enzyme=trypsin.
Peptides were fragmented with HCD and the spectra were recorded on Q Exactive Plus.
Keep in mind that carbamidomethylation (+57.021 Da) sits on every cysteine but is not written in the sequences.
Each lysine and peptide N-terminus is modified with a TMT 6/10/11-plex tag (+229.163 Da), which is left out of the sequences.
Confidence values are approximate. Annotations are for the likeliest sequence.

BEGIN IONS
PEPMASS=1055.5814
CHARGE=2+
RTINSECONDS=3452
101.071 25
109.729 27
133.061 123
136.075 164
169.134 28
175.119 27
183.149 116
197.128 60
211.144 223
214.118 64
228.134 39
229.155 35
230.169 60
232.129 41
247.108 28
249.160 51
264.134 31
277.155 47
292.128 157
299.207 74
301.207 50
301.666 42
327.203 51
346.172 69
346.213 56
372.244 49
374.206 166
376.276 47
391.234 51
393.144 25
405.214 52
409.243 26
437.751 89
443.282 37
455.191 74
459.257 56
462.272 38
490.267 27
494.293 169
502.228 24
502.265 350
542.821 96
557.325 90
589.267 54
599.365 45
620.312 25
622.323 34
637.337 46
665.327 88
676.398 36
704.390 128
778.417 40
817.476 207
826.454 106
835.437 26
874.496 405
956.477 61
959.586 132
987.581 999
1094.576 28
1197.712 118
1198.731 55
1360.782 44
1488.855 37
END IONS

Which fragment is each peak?
y1 +N (133.06); y2 +V (232.13); y4 +GG (346.17); y5 +L (459.26); y6 +Y (622.32); b1 +A (301.21); b2 +A (372.24); b3 +A (443.28); b4 +N (557.33); b5 +F (704.39); b6 +L (817.48); b7 +G (874.50); b8 +L (987.58); b10 +PL (1197.71); b11 +Y (1360.78); y2-H2O (214.12); a5 (676.40); a8 (959.59); LP-CO internal (183.15); LP internal (211.14); LGG internal (228.13); LY-CO internal (249.16); YQ-CO internal (264.13); LY internal (277.16); YQ internal (292.13); LGGV internal (327.20); PLY internal (374.21); LYQ internal (405.21); YQY internal (455.19); PLYQ internal (502.27); PLYQY internal (665.33); PLYQYL internal (778.42); imm(Q) (101.07); imm(Y) (136.08); cleaved tag (230.17)

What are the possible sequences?
AAANFLGLPLYQYLGGVN (99%)